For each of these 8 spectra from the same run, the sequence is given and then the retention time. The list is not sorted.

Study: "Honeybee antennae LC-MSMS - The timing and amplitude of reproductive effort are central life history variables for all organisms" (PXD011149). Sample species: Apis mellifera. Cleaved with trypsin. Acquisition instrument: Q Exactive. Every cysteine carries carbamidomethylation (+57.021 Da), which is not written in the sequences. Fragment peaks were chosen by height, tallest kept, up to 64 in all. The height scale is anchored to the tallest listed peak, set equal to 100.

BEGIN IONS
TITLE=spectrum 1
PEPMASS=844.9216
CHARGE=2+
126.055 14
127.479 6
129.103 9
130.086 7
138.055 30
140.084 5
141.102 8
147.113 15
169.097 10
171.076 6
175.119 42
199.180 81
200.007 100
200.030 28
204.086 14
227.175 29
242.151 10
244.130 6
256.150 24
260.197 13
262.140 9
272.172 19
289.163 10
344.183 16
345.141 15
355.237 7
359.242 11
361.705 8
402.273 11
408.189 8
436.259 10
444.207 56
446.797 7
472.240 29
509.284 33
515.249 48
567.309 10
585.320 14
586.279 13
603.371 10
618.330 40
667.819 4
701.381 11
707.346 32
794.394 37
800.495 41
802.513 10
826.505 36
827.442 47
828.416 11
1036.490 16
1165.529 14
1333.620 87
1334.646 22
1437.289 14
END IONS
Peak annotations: 147.11 -> y1 +K | 262.14 -> y2 +D | 794.39 -> y8 | 1036.49 -> y10 +NQ | 1165.53 -> y11 +E | 1333.62 -> y13 +PA | 227.18 -> b2 +LI | 129.10 -> y1-H2O | 130.09 -> y1-NH3 | 244.13 -> y2-H2O | 199.18 -> a2
What it could be:
* LIEPAENQSSSTGIDK (99%)
tR = 18.1 min

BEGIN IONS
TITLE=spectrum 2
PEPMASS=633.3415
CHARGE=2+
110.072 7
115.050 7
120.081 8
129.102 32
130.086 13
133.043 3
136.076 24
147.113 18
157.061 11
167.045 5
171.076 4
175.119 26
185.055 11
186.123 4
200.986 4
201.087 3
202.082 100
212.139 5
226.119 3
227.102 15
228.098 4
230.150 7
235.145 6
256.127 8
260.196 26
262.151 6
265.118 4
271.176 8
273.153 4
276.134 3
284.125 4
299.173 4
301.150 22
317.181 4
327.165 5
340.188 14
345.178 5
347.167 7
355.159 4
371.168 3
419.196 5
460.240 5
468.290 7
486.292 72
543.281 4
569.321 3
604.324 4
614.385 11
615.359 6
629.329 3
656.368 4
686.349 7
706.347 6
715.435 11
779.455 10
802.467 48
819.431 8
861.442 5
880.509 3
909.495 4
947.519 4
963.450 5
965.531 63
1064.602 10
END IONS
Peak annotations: 147.11 -> y1 +K | 260.20 -> y2 +I | 486.29 -> y4 +PE | 614.39 -> y5 +K | 715.44 -> y6 +T | 802.47 -> y7 +S | 965.53 -> y8 +Y | 1064.60 -> y9 +V | 202.08 -> b2 +SN | 301.15 -> b3 +V | 129.10 -> y1-H2O | 130.09 -> y1-NH3 | 947.52 -> y8-H2O | 185.06 -> b2-NH3 | 284.13 -> b3-NH3 | 273.15 -> a3 | 212.14 -> int. TK-H2O | 227.10 -> int. PE | 230.15 -> int. TK | 299.17 -> int. STK-H2O | 317.18 -> int. STK | 340.19 -> int. PEI | 136.08 -> imm. Y
What it could be:
* SNVYSTKPEIK (99%)
tR = 11.8 min

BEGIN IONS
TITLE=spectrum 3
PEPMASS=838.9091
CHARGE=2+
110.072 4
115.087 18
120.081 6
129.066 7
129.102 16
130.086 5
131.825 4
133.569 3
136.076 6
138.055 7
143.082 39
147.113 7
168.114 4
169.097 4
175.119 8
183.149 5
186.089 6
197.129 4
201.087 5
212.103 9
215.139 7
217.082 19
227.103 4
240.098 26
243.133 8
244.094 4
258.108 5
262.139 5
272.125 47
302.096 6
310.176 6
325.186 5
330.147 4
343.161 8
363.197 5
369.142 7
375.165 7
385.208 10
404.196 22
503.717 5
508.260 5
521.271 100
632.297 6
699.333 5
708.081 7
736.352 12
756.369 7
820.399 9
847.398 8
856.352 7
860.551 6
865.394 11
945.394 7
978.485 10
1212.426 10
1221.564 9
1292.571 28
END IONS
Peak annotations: 147.11 -> y1 +K | 310.18 -> y2 +Y | 521.27 -> y4 +PN | 736.35 -> y6 +SQ | 865.39 -> y7 +E | 978.49 -> y8 +I | 1221.56 -> y10 +NE | 143.08 -> b2 +AA | 272.13 -> b3 +E | 385.21 -> b4 +I | 699.33 -> b7 +ANE | 129.10 -> y1-H2O | 130.09 -> y1-NH3 | 632.30 -> y5-NH3 | 847.40 -> y7-H2O | 115.09 -> a2 | 186.09 -> int. AN | 201.09 -> int. AE | 212.10 -> int. PN | 215.14 -> int. EI-CO | 217.08 -> int. ES | 243.13 -> int. EI | 244.09 -> int. NE | 375.17 -> int. PNY | 136.08 -> imm. Y
What it could be:
* AAEIANEIESQPNYK (99%)
tR = 28.2 min

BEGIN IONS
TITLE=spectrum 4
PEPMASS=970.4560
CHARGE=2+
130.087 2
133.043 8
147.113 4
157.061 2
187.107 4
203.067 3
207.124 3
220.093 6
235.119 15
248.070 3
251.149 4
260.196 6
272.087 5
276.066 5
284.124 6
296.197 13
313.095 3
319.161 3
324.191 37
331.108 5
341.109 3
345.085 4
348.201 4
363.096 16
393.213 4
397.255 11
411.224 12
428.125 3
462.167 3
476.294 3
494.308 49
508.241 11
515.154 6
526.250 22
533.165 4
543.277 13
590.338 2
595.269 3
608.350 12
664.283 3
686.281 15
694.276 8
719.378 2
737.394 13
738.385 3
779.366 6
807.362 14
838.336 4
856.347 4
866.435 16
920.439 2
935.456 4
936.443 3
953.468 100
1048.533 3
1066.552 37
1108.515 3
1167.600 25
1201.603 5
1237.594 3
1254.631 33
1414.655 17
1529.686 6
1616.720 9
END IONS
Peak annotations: 147.11 -> y1 +K | 260.20 -> y2 +L | 397.26 -> y3 +H | 494.31 -> y4 +P | 608.35 -> y5 +N | 737.39 -> y6 +E | 866.44 -> y7 +E | 953.47 -> y8 +S | 1066.55 -> y9 +I | 1167.60 -> y10 +T | 1254.63 -> y11 +S | 1414.66 -> y12 +C | 1529.69 -> y13 +D | 1616.72 -> y14 +S | 324.19 -> b3 +(pyro)-QLV | 411.22 -> b4 +S | 526.25 -> b5 +D | 686.28 -> b6 +C | 130.09 -> y1-NH3 | 476.29 -> y4-H2O | 719.38 -> y6-H2O | 935.46 -> y8-H2O | 936.44 -> y8-NH3 | 1048.53 -> y9-H2O | 1237.59 -> y11-NH3 | 393.21 -> b4-H2O | 508.24 -> b5-H2O | 856.35 -> b8-H2O | 296.20 -> a3 | 187.11 -> int. VS | 203.07 -> int. SD | 207.12 -> int. PH-CO | 235.12 -> int. PH | 248.07 -> int. CS | 251.15 -> int. HL | 276.07 -> int. DC | 345.09 -> int. SDC-H2O | 348.20 -> int. PHL | 363.10 -> int. SDC | 462.17 -> int. VSDC | 133.04 -> imm. C(cam)
What it could be:
* (pyro)-QLVSDCSTISEENPHLK (99%)
tR = 38.5 min

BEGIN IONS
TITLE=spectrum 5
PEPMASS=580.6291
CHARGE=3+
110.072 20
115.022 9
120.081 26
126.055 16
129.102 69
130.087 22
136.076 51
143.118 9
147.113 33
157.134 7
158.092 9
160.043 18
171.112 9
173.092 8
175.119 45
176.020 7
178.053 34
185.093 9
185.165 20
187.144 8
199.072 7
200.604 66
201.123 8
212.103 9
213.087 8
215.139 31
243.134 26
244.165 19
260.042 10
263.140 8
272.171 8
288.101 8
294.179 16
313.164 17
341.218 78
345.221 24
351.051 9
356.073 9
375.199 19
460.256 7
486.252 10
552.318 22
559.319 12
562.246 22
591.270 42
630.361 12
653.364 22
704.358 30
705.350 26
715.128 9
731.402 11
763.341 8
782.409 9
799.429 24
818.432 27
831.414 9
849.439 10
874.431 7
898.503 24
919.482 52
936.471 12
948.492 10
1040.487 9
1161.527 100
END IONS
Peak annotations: 147.11 -> y1 +K | 244.17 -> y2 +P | 341.22 -> y3 +P | 171.11 -> y3++ | 552.32 -> y5 +PN | 653.36 -> y6 +T | 782.41 -> y7 +E | 1040.49 -> y9 +EE | 486.25 -> b4 | 129.10 -> y1-H2O | 130.09 -> y1-NH3
What it could be:
* KDEILTEEETPNPPK (99%)
tR = 22.9 min

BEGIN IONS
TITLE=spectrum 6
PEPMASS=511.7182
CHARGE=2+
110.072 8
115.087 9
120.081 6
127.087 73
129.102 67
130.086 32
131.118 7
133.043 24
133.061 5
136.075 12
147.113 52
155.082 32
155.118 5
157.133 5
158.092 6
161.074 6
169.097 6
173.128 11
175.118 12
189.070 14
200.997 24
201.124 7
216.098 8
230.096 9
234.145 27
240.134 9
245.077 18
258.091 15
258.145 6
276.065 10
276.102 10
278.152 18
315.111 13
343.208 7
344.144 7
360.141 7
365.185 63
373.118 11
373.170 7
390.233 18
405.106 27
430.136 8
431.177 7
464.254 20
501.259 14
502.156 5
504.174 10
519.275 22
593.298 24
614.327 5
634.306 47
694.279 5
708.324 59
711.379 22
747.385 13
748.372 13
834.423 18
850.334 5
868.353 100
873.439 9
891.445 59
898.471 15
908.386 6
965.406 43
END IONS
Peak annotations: 147.11 -> y1 +K | 278.15 -> y2 +M | 365.19 -> y3 +S | 464.25 -> y4 +V | 593.30 -> y5 +E | 708.32 -> y6 +D | 868.35 -> y7 +C | 965.41 -> y8 +P | 155.08 -> b2 +GP | 315.11 -> b3 +C | 430.14 -> b4 +D | 129.10 -> y1-H2O | 130.09 -> y1-NH3 | 127.09 -> a2 | 230.10 -> int. PC-CO | 245.08 -> int. DE | 258.09 -> int. PC | 276.07 -> int. CD | 344.14 -> int. DEV | 373.12 -> int. PCD | 405.11 -> int. CDE | 431.18 -> int. DEVS | 504.17 -> int. CDEV | 133.04 -> imm. C(cam)
What it could be:
* GPCDEVSMK (99%)
tR = 12.1 min

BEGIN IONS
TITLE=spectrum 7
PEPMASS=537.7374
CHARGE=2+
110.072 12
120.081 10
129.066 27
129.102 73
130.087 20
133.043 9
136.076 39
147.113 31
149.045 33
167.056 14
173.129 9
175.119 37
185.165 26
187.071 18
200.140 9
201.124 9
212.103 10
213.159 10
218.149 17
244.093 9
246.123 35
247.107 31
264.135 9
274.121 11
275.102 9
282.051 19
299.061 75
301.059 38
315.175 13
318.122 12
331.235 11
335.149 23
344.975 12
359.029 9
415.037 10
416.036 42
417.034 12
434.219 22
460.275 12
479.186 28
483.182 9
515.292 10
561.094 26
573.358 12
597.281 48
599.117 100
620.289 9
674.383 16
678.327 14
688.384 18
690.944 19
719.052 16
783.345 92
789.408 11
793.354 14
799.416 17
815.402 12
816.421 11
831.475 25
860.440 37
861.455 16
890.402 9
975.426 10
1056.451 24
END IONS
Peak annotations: 175.12 -> y1 +R | 335.15 -> y2 +C | 434.22 -> y3 +V | 597.28 -> y4 +Y | 783.35 -> y6 +GE | 318.12 -> y2-NH3 | 274.12 -> b2-H2O | 275.10 -> b2-NH3 | 264.14 -> a2 | 133.04 -> imm. C(cam) | 136.08 -> imm. Y
What it could be:
* QYGEYVCR (99%)
Probable second peptide in the scan: EQQDLELAK, 2+, precursor 537.28. Ions: 147.11 -> y1 | 218.15 -> y2 | 331.24 -> y3 | 460.28 -> y4 | 573.36 -> y5 | 688.38 -> y6
tR = 14.6 min

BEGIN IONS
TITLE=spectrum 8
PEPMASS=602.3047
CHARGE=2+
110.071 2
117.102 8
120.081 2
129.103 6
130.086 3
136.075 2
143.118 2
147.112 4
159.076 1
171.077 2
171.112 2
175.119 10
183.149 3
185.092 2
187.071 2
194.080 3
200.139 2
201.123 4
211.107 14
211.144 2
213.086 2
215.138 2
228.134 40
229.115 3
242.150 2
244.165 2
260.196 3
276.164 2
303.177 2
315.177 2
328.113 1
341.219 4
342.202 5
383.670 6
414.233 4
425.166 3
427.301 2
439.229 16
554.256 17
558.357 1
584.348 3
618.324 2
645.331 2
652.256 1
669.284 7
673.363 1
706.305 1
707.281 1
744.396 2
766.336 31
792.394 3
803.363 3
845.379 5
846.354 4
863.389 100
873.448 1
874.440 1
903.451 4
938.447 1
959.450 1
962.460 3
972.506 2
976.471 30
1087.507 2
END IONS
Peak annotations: 175.12 -> y1 +R | 276.16 -> y2 +T | 439.23 -> y3 +Y | 554.26 -> y4 +D | 669.28 -> y5 +D | 766.34 -> y6 +P | 383.67 -> y6++ | 863.39 -> y7 +P | 976.47 -> y8 +L | 228.13 -> b2 +VQ | 341.22 -> b3 +L | 652.26 -> y5-NH3 | 845.38 -> y7-H2O | 846.35 -> y7-NH3 | 959.45 -> y8-NH3 | 1087.51 -> y9-NH3 | 211.11 -> b2-NH3 | 200.14 -> a2 | 183.15 -> int. LP-CO | 185.09 -> int. PD-CO | 211.14 -> int. LP | 213.09 -> int. PD | 242.15 -> int. QL | 328.11 -> int. PDD | 425.17 -> int. PPDD | 136.08 -> imm. Y
What it could be:
* VQLPPDDYTR (99%)
tR = 22.1 min